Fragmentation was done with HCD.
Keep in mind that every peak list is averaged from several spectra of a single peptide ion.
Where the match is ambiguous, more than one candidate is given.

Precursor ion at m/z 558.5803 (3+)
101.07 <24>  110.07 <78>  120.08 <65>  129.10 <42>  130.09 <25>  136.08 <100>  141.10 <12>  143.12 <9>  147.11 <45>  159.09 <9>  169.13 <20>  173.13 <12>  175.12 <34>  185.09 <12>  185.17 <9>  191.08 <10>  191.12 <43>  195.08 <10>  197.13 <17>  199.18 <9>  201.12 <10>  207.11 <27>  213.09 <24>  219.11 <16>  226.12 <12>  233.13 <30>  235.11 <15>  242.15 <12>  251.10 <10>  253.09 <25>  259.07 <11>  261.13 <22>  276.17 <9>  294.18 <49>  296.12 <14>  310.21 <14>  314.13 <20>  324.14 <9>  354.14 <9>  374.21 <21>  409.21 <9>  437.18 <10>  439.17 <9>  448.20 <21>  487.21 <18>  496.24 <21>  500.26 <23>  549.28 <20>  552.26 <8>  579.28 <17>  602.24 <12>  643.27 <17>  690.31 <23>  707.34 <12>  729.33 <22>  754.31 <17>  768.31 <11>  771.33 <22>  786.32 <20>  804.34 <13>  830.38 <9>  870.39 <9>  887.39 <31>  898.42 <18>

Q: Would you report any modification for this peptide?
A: Yes, this peptide carries oxidation on M9.

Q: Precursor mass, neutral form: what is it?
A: (m/z − 1.00728) × 3 = 1672.719 Da.

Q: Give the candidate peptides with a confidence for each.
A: YWHDTTVQM(ox)SDFK 99%

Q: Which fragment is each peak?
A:
imm(Y) 136.08
imm(H) 110.07
imm(F) 120.08
y2 294.18
y1 147.11
y1-H2O 129.10
int(HD) 253.09
y1-NH3 130.09
imm(Q) 101.07
y6 771.33
y4 496.24
b6-H2O 786.32
b3 487.21
y5-CH4SO 579.28
y5 643.27
y6-NH3 754.31
b3-H2O^2 235.11
b6 804.34
y6-CH4SO 707.34
int(TV-CO) 173.13
b4 602.24
int(TV) 201.12
int(HDT) 354.14
imm(W) 159.09
int(WH) 324.14
y2-H2O 276.17
y3 409.21
int(WHD) 439.17
y7 870.39

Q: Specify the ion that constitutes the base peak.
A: The peak at m/z 136.08 is imm(Y): the immonium ion of tyrosine.

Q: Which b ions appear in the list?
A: b3, b4 and b6.